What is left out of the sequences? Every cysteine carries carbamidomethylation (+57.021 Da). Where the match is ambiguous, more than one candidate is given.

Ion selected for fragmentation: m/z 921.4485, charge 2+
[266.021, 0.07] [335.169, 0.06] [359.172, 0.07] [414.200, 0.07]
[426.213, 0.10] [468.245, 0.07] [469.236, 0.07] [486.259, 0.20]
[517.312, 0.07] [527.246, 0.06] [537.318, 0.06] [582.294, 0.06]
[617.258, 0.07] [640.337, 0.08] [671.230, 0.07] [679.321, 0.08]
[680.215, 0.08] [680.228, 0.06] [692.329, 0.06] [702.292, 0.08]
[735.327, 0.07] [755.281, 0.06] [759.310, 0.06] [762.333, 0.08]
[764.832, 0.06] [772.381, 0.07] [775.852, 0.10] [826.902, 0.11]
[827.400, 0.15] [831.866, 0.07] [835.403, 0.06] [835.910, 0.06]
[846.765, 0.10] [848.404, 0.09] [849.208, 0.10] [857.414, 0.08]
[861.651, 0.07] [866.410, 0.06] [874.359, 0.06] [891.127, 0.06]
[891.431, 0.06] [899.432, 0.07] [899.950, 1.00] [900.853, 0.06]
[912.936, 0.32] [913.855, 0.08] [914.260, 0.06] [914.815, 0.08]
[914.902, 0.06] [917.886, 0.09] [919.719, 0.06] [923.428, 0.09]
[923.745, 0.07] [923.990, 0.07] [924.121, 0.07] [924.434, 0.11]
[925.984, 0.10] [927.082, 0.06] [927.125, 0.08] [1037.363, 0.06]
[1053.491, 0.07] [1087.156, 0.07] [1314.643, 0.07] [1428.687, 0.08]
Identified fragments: 857.414: y16^2+, 486.259: b5, 640.337: b7 +PG, 1053.491: b10 +YSY, 527.246: b10^2+, 848.404: b16^2+, 772.381: y7-17, 468.245: b5-18, 469.236: b5-17, 912.936: precursor-17^2+
Possible peptides:
  KTGQAPGYSYTAANK[+43.0058]NK (0.25)
  KTGQAPGYSYTAANKNK[+43.0058] (0.15)
Neutral mass: 1840.882 Da

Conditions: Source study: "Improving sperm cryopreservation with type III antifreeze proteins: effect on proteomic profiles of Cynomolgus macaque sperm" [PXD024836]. The sample: organism: Macaca fascicularis; material: sperm. Enzyme: trypsin. Acquisition was done on timsTOF Pro.